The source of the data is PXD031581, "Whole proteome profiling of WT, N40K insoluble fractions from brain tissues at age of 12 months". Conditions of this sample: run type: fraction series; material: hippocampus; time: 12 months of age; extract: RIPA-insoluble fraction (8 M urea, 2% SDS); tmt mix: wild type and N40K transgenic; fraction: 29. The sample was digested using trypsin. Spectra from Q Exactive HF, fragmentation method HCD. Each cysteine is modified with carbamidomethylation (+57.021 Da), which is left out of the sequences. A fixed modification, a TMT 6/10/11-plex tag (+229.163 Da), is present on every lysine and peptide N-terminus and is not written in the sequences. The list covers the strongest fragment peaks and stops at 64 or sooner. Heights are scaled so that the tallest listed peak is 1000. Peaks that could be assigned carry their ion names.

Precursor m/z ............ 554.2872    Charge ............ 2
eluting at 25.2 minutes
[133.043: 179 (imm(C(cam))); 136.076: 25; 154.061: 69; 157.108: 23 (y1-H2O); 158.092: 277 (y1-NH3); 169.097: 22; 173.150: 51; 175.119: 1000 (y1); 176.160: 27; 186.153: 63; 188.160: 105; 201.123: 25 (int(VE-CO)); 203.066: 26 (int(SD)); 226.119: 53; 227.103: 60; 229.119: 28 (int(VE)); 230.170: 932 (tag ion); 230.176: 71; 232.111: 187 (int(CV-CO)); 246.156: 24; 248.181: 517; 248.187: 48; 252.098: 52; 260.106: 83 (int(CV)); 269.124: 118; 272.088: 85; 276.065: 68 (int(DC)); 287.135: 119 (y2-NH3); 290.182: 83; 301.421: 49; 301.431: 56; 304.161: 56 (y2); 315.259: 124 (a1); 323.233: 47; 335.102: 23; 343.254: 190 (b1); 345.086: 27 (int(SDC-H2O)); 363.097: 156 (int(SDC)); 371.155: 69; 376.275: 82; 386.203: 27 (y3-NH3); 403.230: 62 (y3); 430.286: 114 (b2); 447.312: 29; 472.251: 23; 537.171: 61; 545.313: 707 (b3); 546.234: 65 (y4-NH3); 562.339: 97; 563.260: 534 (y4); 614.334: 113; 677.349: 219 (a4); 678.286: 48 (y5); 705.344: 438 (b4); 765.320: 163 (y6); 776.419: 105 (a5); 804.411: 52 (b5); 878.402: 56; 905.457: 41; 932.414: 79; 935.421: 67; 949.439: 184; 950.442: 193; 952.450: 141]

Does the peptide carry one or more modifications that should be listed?
None.

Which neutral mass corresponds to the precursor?
1106.560 Da, i.e. (m/z − 1.00728) × 2.

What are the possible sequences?
LSDCVER - 99%

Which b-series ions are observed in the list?
b1, b2, b3, b4 and b5.